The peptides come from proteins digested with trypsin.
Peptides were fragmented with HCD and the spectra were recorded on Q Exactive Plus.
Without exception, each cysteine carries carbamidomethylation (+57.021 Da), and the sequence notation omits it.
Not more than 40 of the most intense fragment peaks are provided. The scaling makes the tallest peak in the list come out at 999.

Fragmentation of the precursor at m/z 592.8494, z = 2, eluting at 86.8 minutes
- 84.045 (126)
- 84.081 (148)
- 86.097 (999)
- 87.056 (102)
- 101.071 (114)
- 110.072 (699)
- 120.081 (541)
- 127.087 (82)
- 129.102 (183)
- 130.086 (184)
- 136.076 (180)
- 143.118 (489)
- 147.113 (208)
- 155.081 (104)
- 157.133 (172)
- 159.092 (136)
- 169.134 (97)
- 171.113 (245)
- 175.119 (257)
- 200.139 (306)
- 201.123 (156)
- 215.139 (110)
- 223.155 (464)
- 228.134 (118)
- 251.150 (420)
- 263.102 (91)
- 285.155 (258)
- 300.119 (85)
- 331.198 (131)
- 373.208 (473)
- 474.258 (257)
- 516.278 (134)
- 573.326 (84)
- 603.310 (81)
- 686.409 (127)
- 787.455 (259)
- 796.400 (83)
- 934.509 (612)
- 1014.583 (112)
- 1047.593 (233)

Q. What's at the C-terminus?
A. K = lysine.

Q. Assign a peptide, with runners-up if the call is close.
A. AVNLTLVTPEK - confident, 99%

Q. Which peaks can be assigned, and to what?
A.
84.045,imm(E-H2O)
84.081,imm(K-NH3)
86.097,imm(L/I)
87.056,imm(N)
129.102,y1-H2O
130.086,y1-NH3
143.118,a2
147.113,y1
171.113,b2
285.155,b3
373.208,y3
474.258,y4
573.326,y5
686.409,y6
787.455,y7
1014.583,y9

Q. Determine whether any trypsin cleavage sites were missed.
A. No site was missed.

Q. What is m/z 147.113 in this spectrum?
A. m/z 147.113 is labelled y1, which refers to the last residue (K), charge 1+.